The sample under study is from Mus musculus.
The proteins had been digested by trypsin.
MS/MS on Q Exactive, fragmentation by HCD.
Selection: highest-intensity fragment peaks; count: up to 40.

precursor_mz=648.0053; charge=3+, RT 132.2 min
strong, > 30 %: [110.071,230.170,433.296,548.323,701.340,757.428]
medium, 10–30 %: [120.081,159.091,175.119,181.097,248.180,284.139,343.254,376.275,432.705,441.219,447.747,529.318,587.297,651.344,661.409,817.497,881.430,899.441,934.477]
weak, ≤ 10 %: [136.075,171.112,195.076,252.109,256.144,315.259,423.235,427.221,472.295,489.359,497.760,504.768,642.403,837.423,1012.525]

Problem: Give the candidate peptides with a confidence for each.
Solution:
- [TMT6plex]-LEGIDHNPWVEFTR	firm

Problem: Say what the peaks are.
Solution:
110.071	imm. H
120.081	imm. F
159.091	imm. W
171.112	int GI
175.119	y1
230.170	whole tag
252.109	int HN
256.144	int PW-CO
284.139	int PW
315.259	a1
343.254	b1
423.235	y3
447.747	b6²⁺
472.295	b2
504.768	b7²⁺
529.318	b3
642.403	b4
651.344	y5
757.428	b5
837.423	y6
934.477	y7

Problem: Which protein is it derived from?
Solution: Kynurenine--oxoglutarate transaminase 1 (Kyat1, Q8BTY1), residues 10 to 23.